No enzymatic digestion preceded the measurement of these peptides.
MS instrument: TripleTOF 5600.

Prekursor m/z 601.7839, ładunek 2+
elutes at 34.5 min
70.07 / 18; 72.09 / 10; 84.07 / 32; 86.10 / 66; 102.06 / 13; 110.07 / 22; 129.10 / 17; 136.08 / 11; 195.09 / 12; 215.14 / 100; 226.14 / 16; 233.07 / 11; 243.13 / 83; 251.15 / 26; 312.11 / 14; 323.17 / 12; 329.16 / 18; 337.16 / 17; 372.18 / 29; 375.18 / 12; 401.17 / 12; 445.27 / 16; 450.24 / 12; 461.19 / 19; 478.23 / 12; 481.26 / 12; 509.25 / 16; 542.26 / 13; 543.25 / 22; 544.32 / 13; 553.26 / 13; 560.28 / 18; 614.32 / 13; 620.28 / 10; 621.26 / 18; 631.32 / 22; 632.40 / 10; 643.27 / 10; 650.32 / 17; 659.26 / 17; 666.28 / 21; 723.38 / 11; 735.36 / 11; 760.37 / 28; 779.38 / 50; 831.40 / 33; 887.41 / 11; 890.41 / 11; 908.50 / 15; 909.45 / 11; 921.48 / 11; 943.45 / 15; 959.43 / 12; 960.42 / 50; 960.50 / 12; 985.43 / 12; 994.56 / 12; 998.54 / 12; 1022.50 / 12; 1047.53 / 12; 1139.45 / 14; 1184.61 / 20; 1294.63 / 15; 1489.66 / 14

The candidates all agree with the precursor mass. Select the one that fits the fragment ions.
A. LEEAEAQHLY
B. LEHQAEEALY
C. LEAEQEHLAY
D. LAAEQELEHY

The answer is A, LEEAEAQHLY.

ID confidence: 0.99
Ions assigned:
m/z 215.14: a2
m/z 243.13: b2
m/z 831.40: y7
m/z 372.18: b3
m/z 760.37: y6
m/z 543.25: y4-17
m/z 631.32: y5
m/z 560.28: y4
m/z 337.16: int. AQH
m/z 102.06: immonium E
m/z 450.24: int. AQHL
m/z 890.41: b8-18
m/z 136.08: immonium Y